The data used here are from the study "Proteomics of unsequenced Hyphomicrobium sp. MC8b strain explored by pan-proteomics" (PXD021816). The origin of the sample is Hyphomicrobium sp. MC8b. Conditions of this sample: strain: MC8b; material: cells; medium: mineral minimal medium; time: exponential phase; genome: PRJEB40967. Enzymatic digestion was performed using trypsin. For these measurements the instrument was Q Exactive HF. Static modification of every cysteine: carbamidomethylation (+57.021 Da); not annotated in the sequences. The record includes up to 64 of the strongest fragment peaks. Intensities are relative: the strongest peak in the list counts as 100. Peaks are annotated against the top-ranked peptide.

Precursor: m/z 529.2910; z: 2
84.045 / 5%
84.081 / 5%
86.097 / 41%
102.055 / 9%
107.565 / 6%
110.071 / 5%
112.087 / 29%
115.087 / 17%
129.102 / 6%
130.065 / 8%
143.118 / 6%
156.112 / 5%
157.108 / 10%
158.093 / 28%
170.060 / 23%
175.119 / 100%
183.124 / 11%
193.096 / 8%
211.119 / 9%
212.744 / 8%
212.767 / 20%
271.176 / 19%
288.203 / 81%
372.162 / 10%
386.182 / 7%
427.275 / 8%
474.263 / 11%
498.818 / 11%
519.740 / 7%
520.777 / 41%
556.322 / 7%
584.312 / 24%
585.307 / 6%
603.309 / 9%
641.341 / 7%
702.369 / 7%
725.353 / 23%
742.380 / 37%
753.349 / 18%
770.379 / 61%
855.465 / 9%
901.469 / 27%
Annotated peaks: Imm-E-H2O = 84.045; Imm-L/I = 86.097; Imm-E = 102.055; Imm-R-NH3 = 112.087; y1-H2O = 157.108; y1-NH3 = 158.093; y1 = 175.119; b2-NH3 = 211.119; y2-NH3 = 271.176; y2 = 288.203; y4 = 474.263; precursor-NH3^2 = 520.777; a5 = 556.322; b5 = 584.312; y5-H2O = 585.307; y5 = 603.309; b6 = 641.341; y6 = 702.369; a7 = 742.380; b7-NH3 = 753.349; b7 = 770.379; y8 = 901.469
Plausible peptides:
1. RAQVEGELR - 99%
PTMs: none | Elemental formula: C43H76N16O15 | Calculated mass: 1056.5676 Da | Share of listed intensity explained: 74% | Bonds covered: 7 of 8 | Precursor neutral mass: 1056.567 Da | Order not shown by the fragments: A2-Q3